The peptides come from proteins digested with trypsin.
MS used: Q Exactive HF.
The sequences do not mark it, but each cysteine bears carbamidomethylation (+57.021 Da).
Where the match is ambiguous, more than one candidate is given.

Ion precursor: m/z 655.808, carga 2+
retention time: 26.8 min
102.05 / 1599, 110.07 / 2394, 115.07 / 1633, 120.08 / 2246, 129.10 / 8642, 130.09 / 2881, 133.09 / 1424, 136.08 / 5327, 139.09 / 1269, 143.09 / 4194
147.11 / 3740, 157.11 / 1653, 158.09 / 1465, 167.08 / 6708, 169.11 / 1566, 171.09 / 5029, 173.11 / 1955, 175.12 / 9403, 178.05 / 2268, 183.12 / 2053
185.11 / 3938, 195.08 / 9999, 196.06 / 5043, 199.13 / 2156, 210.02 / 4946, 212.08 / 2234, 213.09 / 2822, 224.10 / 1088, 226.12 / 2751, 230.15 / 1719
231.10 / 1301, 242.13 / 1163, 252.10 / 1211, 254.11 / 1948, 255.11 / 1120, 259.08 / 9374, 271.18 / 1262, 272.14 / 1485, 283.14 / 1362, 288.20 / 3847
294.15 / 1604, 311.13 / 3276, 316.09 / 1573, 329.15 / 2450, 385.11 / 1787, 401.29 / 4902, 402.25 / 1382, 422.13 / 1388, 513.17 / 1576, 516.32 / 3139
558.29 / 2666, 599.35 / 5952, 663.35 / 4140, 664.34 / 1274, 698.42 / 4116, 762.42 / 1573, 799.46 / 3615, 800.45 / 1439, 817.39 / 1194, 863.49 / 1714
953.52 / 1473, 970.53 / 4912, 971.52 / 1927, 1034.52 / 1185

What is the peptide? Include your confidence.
{"EM(ox)GNTVM(ox)DIIR": "99%"}

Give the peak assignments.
[(102.05, "a1"), (157.11, "y1-H2O"), (158.09, "y1-NH3"), (175.12, "y1"), (213.09, "b2-CH4SO"), (259.08, "b2-H2O"), (271.18, "y2-NH3"), (288.20, "y2"), (316.09, "b3-H2O"), (401.29, "y3"), (516.32, "y4"), (599.35, "y5-CH4SO"), (663.35, "y5"), (698.42, "y6-CH4SO"), (762.42, "y6"), (799.46, "y7-CH4SO"), (970.53, "y9-CH4SO"), (1034.52, "y9")]

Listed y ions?
y1, y2, y3, y4, y5, y6 and y9.

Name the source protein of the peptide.
CD82 antigen (Cd82, P40237), residues 116 to 126.